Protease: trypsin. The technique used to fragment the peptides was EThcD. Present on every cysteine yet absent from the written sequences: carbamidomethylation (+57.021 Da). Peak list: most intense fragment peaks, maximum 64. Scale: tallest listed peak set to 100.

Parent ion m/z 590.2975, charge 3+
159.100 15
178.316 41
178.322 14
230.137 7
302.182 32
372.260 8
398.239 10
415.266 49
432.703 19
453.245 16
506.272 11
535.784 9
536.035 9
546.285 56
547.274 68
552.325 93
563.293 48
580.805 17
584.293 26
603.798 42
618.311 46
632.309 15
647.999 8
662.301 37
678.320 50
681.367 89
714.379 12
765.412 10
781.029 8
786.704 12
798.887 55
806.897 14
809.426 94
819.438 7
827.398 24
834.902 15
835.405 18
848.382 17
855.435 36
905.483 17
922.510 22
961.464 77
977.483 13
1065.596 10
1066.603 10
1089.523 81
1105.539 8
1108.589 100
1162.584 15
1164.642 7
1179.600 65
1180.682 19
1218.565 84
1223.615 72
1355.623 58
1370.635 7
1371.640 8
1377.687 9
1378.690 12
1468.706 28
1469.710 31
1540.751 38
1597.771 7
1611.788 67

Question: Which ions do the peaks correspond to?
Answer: 159.100: z(1); 230.137: z(2); 302.182: c(3); 398.239: b(4); 415.266: c(4); 432.703: y(7)(2+); 453.245: b(8)(2+); 506.272: y(4); 546.285: b(9)(2+); 547.274: z(5); 552.325: c(5); 563.293: y(5); 584.293: p-18(3+); 603.798: b(10)(2+); 632.309: b(11)(2+); 662.301: z(6); 678.320: y(6); 681.367: c(6); 798.887: z(13)(2+); 806.897: y(13)(2+); 809.426: c(7); 827.398: z(14)(2+); 835.405: y(14)(2+); 848.382: z(7); 905.483: b(8); 922.510: c(8); 961.464: z(8); 977.483: y(8); 1089.523: z(9); 1105.539: y(9); 1108.589: c(9); 1218.565: z(10); 1223.615: c(10); 1355.623: z(11); 1371.640: y(11); 1377.687: c(12); 1378.690: c(12) 13C; 1468.706: z(12); 1469.710: z(12)+1; 1540.751: c(13); 1597.771: z(13)+1; 1611.788: c(14)

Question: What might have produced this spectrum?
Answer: {"VGQLHEQLWDGPYAR": "confident, 99%"}

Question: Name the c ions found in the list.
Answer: c3, c4, c5, c6, c7, c8, c9, c10, c12, c13 and c14.

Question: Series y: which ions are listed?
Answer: y4, y5, y6, y7, y8, y9, y11, y13 and y14.

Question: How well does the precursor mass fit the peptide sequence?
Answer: Calculated m/z 590.2970 implies an error of +0.8 ppm.

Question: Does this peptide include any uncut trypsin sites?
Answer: No missed sites.